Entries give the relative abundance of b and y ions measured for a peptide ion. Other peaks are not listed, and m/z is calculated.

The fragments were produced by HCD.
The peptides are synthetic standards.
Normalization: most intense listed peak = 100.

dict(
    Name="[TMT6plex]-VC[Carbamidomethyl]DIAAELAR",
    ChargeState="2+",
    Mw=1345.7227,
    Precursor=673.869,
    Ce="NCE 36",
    mz=[604.296, 743.441, 175.119, 988.497, 1018.499, 788.417, 859.455, 359.240, 329.239, 717.380, 1101.581, 1172.618, 630.357, 858.468, 489.269, 559.320, 246.156, 488.283],
    intensity=[100, 94, 78, 77, 55, 50, 46, 44, 40, 36, 21, 21, 18, 15, 12, 9, 8, 5],
    ion=["b3", "y7", "y1", "b7", "y9", "b5", "b6", "y3", "b1", "b4", "b8", "b9", "y6", "y8", "b2", "y5", "y2", "y4"]
)

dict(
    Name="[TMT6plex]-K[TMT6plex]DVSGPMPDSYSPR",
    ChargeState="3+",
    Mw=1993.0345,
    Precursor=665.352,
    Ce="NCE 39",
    mz=[351.731, 609.299, 473.292, 587.339, 521.818, 821.379, 693.379, 444.781, 401.265, 175.119, 272.172, 736.895, 702.455, 411.193, 724.326, 945.577, 1193.526, 359.204, 952.419, 1049.472, 1106.494, 1292.594, 294.218, 888.555, 1173.670, 801.523, 818.426, 861.942, 910.469, 587.428, 1407.621],
    intensity=[100, 47, 35, 26, 24, 23, 21, 18, 12, 10, 9, 7, 6, 5, 5, 5, 5, 4, 4, 4, 4, 4, 3, 3, 3, 2, 2, 2, 2, 1, 1],
    ion=["b2^2+", "y5", "b5^2+", "b7^2+", "b6^2+", "y7", "b9^2+", "b4^2+", "b3^2+", "y1", "y2", "b10^2+", "b2", "y7^2+", "y6", "b5", "y11", "y3", "y8", "y9", "y10", "y12", "b1^2+", "b4", "b7", "b3", "b11^2+", "b12^2+", "b13^2+", "b1", "y13"]
)

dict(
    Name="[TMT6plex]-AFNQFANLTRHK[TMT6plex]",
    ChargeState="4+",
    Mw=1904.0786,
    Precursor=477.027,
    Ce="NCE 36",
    mz=[534.827, 499.309, 448.276, 301.207, 608.362, 562.319, 690.377, 376.276, 442.287, 513.335, 385.745, 672.391, 257.171, 335.222, 837.446],
    intensity=[100, 57, 44, 40, 39, 33, 31, 17, 14, 13, 10, 4, 3, 2, 2],
    ion=["y7^2+", "y6^2+", "b2", "b1", "y8^2+", "b3", "b4", "y1", "y5^2+", "y2", "y4^2+", "y9^2+", "y2^2+", "y3^2+", "b5"]
)

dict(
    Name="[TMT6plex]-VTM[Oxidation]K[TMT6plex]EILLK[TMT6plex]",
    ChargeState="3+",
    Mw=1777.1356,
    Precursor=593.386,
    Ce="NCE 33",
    mz=[602.444, 588.857, 329.239, 532.315, 489.360, 376.276, 725.459, 645.399, 715.528, 701.941, 601.418, 430.286, 467.793, 844.570, 674.936],
    intensity=[100, 90, 82, 69, 65, 63, 63, 53, 51, 39, 37, 25, 22, 22, 14],
    ion=["y3", "b6^2+", "b1", "b5^2+", "y2", "y1", "y8^2+", "b7^2+", "y4", "b8^2+", "y6^2+", "b2", "b4^2+", "y5", "y7^2+"]
)

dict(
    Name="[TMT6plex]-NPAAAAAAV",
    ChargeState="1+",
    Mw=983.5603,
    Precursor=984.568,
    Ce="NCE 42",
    mz=[344.213, 512.303, 583.340, 441.266, 654.377, 725.414, 796.451, 189.123],
    intensity=[100, 53, 44, 32, 26, 12, 2, 1],
    ion=["b1", "b3", "b4", "b2", "b5", "b6", "b7", "y2"]
)

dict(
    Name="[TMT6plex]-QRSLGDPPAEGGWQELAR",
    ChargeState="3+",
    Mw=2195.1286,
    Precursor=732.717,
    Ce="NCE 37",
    mz=[443.751, 1310.649, 886.494, 492.277, 916.464, 175.119, 655.828, 257.669, 359.240, 386.237, 540.804, 1045.506, 1116.543, 1213.596, 301.185, 616.341, 697.865],
    intensity=[100, 13, 6, 4, 4, 3, 3, 2, 2, 2, 2, 2, 2, 2, 1, 1, 1],
    ion=["b6^2+", "y12", "b6", "b7^2+", "y8", "y1", "y12^2+", "b2^2+", "y3", "b5^2+", "b8^2+", "y9", "y10", "y11", "b3^2+", "y5", "b12^2+"]
)

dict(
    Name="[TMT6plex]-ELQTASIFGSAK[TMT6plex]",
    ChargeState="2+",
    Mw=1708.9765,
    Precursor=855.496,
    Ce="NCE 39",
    mz=[359.213, 376.276, 472.297, 600.355, 738.435, 591.366, 859.472, 447.313, 701.403, 772.440, 534.345, 938.551, 1009.588, 1110.636, 851.519, 972.556, 1119.625, 1238.694, 1351.778, 1176.646, 1263.678, 1334.715],
    intensity=[100, 45, 44, 41, 36, 34, 28, 24, 23, 21, 14, 13, 10, 9, 8, 8, 5, 4, 4, 3, 3, 1],
    ion=["b1", "y1", "b2", "b3", "y5", "y4", "b6", "y2", "b4", "b5", "y3", "y7", "y8", "y9", "y6", "b7", "b8", "y10", "y11", "b9", "b10", "b11"]
)

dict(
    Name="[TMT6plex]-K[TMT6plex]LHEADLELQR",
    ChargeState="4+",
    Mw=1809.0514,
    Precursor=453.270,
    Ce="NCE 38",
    mz=[419.289, 576.843, 350.760, 416.262, 545.304, 483.810, 384.897, 175.119, 322.876, 658.388, 294.218, 303.178, 346.555, 773.415, 279.862, 519.329, 844.452, 587.428, 633.385, 697.906, 700.512, 208.634],
    intensity=[100, 90, 52, 46, 40, 36, 30, 27, 25, 19, 18, 17, 14, 14, 13, 12, 6, 5, 4, 3, 3, 1],
    ion=["b3^2+", "b6^2+", "b2^2+", "y3", "y4", "b4^2+", "b6^3+", "y1", "b4^3+", "y5", "b1^2+", "y2", "b5^3+", "y6", "b3^3+", "b5^2+", "y7", "b1", "b7^2+", "b8^2+", "b2", "y3^2+"]
)

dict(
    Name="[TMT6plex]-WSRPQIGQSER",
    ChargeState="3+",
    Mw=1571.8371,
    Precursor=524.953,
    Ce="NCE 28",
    mz=[699.870, 175.119, 330.195, 576.274, 591.833, 635.349, 457.738, 579.305, 914.469, 499.293, 527.803, 503.282, 442.751, 378.721, 391.194, 416.250, 345.182, 659.383, 304.162],
    intensity=[100, 86, 51, 42, 22, 20, 19, 12, 12, 8, 8, 7, 6, 5, 5, 4, 3, 3, 2],
    ion=["b10^2+", "y1", "b3^2+", "y5", "b8^2+", "b9^2+", "y8^2+", "y10^2+", "y8", "b6^2+", "b7^2+", "b2", "b5^2+", "b4^2+", "y3", "b1", "y6^2+", "b3", "y2"]
)

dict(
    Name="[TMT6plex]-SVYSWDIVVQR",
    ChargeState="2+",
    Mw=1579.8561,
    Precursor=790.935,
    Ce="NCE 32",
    mz=[967.472, 614.398, 175.119, 1080.556, 1165.600, 1179.625, 416.271, 579.334, 1002.537, 317.202, 666.366, 1264.668, 1278.693, 915.505, 1406.752, 729.425, 852.445, 303.178, 402.246, 501.314],
    intensity=[100, 74, 39, 31, 27, 26, 23, 23, 23, 21, 16, 15, 12, 11, 10, 8, 8, 7, 6, 5],
    ion=["b6", "y5", "y1", "b7", "y9", "b8", "b2", "b3", "y8", "b1", "b4", "y10", "b9", "y7", "b10", "y6", "b5", "y2", "y3", "y4"]
)

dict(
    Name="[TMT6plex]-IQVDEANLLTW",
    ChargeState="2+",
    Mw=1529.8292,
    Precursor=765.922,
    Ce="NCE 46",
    mz=[685.408, 814.451, 471.313, 999.531, 885.488, 343.254, 570.381, 205.097, 306.145, 1112.615],
    intensity=[100, 88, 73, 53, 51, 35, 30, 26, 13, 2],
    ion=["b4", "b5", "b2", "b7", "b6", "b1", "b3", "y1", "y2", "b8"]
)

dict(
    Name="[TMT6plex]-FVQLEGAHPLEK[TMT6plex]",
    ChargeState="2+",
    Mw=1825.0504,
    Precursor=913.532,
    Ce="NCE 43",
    mz=[715.455, 377.239, 604.366, 476.307, 376.276, 903.514, 974.551, 505.318, 717.450, 846.492, 618.402, 852.514, 1111.610, 980.573, 923.551, 556.309, 1109.615],
    intensity=[100, 96, 82, 62, 45, 42, 30, 29, 26, 26, 15, 8, 7, 4, 3, 2, 2],
    ion=["y4", "b1", "b3", "b2", "y1", "b6", "b7", "y2", "b4", "b5", "y3", "y5", "b8", "y7", "y6", "b8^2+", "y8"]
)